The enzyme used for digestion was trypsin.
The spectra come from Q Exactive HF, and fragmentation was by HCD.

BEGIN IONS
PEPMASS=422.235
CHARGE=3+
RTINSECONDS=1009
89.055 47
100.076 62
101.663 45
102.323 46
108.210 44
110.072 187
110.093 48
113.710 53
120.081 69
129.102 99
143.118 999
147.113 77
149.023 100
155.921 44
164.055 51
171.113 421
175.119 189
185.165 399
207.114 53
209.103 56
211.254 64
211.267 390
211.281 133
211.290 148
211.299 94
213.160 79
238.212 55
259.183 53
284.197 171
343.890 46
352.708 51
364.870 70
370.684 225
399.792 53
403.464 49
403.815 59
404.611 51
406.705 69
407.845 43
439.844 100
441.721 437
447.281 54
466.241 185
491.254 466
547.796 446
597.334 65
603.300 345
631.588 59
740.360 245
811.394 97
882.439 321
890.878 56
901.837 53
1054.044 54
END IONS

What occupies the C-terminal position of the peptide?
Arginine, i.e. R.

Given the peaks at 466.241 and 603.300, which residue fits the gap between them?
The spacing of 137.059 matches histidine (H), whose residue mass is 137.059.

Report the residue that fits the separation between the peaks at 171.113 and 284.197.
The residue mass of leucine or isoleucine (L/I) is 113.084, which matches the gap of 113.084.

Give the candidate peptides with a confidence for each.
* AVLVAAHHYQR 99%

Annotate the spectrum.
175.119: y_1 | 466.241: y_3 | 603.300: y_4 | 740.360: y_5 | 370.684: y_5^2 | 811.394: y_6 | 882.439: y_7 | 441.721: y_7^2 | 491.254: y_8^2 | 547.796: y_9^2 | 597.334: y_10^2 | 171.113: b_2 | 284.197: b_3 | 143.118: a_2 | 185.165: internal VL-CO | 209.103: internal AH | 213.160: internal VL | 110.072: imm H

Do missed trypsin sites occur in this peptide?
Zero.